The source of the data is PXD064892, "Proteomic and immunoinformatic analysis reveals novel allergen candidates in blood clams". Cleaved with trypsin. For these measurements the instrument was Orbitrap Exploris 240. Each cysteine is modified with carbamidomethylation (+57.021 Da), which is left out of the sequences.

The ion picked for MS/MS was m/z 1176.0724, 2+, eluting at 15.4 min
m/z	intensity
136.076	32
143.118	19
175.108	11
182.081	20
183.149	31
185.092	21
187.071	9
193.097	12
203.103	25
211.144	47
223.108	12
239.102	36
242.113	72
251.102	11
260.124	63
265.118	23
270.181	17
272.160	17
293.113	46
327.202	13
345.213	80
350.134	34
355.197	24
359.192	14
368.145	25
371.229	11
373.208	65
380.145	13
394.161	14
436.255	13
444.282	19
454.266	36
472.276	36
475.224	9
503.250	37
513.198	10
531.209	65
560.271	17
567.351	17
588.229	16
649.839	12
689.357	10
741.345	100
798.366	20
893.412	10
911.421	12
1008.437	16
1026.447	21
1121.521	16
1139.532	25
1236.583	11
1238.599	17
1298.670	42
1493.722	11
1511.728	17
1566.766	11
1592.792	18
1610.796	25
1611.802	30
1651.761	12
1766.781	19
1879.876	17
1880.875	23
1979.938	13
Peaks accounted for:
1236.583 y11+
1651.761 y16+
1766.781 y17+ +D
1879.876 y18+ +L
203.103 b2+ +TT
260.124 b3+ +G
373.208 b4+ +I
472.276 b5+ +V
185.092 b2-H2O+
242.113 b3-H2O+
355.197 b4-H2O+
454.266 b5-H2O+
567.351 b6-H2O+
175.108 a2+
345.213 a4+
444.282 a5+
270.181 int. GIV
272.160 int. TGI
350.134 int. YEG
371.229 int. TGIV
503.250 int. PIYE
513.198 int. YEGY
560.271 int. PIYEG
136.076 Imm-Y
1880.875 y18+ isotope
Candidates:
1. TTGIVLDSGDGVSHTVPIYEGYA [strong, 90%]
Calculated mass: 2350.1329 Da; Precursor error: -1.1 ppm; Bond coverage: 7 of 22; Neutral mass: 2350.130 Da; Termini: one end was not made by the enzyme; Residues whose order the peaks leave open: S8-V12, S13-A23